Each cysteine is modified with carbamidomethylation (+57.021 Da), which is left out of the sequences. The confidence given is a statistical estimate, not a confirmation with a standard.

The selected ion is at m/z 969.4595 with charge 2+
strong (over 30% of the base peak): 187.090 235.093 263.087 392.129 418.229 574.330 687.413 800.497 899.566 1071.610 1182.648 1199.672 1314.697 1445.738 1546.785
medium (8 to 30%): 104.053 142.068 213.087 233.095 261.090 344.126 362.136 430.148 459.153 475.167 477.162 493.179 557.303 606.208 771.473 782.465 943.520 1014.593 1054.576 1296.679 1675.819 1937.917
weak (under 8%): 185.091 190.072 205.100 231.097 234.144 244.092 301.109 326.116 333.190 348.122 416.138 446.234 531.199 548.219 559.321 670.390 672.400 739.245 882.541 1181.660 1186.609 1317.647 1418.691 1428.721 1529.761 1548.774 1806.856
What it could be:
1. MMETMDQGDVIIRPSSK [0.99]
Mods: none
Formula: C79H136N22O28S3
Mass error: -0.6 ppm
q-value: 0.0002
Measured neutral mass: 1936.904 Da
Peaks accounted for:
- y10, 1071.610
- y12, 1314.697
- y11, 1199.672
- y8, 899.566
- a2, 235.093
- b2, 263.087
- y7, 800.497
- y5, 574.330
- y13, 1445.738
- y11-NH3, 1182.648
- y6, 687.413
- y14, 1546.785
- b3, 392.129
- y4, 418.229
- internal-MET, 362.136
- internal-MET-H2O, 344.126
- y9, 1014.593
- b4, 493.179
- b4-H2O, 475.167
- imm M, 104.053
- internal-ME, 261.090
- y15, 1675.819
- y10-NH3, 1054.576
- y12-H2O, 1296.679
- prec, 1937.917
- internal-TM, 233.095
- b5-H2O, 606.208
- internal-ET-H2O, 213.087
- y5-NH3, 557.303
- internal-ETMD, 477.162
- internal-ET, 231.097
- internal-TM-CO, 205.100
- y2, 234.144
- internal-TMD, 348.122
- y6-NH3, 670.390
- y8-NH3, 882.541
- internal-DQGD, 416.138
- y13-NH3, 1428.721
- internal-PS, 185.091
- y14-NH3, 1529.761
- internal-DQ, 244.092
- y16, 1806.856
- b6, 739.245
- y11-H2O, 1181.660

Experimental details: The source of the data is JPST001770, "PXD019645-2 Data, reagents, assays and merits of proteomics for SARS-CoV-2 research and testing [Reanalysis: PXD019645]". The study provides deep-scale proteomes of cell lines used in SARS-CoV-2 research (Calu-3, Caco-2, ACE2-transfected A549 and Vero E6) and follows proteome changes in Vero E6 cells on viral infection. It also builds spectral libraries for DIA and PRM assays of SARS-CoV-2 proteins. Protein digestion was performed with trypsin. Source instrument: Orbitrap Fusion Lumos.